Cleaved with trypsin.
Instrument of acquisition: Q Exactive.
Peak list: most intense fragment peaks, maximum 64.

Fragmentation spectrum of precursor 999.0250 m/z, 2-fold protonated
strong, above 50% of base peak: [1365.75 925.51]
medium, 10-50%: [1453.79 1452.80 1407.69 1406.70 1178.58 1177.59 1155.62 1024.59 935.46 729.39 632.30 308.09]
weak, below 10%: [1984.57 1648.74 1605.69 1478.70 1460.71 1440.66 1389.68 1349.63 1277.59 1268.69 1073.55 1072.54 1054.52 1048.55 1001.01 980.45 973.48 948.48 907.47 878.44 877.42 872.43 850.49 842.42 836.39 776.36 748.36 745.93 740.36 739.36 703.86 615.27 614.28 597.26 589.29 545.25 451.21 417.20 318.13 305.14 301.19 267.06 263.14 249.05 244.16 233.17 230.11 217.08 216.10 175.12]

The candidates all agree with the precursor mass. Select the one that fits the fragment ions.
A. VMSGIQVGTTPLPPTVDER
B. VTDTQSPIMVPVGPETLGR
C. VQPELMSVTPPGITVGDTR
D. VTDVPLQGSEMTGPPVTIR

B, i.e. VTDTQSPIMVPVGPETLGR.

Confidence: confident, 99%
What each peak is:
175.12	y1
216.10	internal-QS
217.08	internal-TD
230.11	internal-TQ
318.13	internal-TDT
417.20	b4
545.25	b5
614.28	b6-18
615.27	b6-17
632.30	b6
729.39	y7
842.42	b8
925.51	y9
973.48	b9
1024.59	y10
1054.52	b10-18
1072.54	b10
1155.62	y11
1268.69	y12
1365.75	y13
1452.80	y14
1453.79	y14 13C